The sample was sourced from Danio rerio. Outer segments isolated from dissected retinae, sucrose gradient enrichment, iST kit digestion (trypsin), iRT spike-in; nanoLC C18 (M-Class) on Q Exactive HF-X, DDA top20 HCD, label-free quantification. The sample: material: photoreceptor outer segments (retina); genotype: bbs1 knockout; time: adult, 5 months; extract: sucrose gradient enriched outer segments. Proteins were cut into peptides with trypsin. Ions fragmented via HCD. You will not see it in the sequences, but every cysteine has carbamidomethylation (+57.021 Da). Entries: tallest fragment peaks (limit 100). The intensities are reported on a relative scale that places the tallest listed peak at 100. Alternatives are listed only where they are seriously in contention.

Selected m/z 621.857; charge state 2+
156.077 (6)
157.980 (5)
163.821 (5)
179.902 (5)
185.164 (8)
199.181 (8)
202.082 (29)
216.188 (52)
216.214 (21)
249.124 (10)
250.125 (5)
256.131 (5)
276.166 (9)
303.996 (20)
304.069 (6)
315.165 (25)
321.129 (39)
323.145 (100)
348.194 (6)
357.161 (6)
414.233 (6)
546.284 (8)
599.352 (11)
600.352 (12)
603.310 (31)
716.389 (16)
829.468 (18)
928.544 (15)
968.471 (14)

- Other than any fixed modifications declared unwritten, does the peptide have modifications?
  No modifications to list.

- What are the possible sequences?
  SNIVLLGPTGSGK - high, 99%

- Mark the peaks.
  202.082 = b2; 256.131 = GPT internal; 315.165 = b3; 348.194 = y4; 414.233 = b4; 546.284 = y6; 603.310 = y7; 716.389 = y8; 829.468 = y9; 928.544 = y10

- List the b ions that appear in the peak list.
  b2, b3 and b4.

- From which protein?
  ATP-dependent clpX-like chaperone, mitochondrial (clpxa, A0A8M9QBU1), residues 277 to 289 (not unique: other genes encoding it, 1).

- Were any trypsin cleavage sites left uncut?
  No missed cleavages.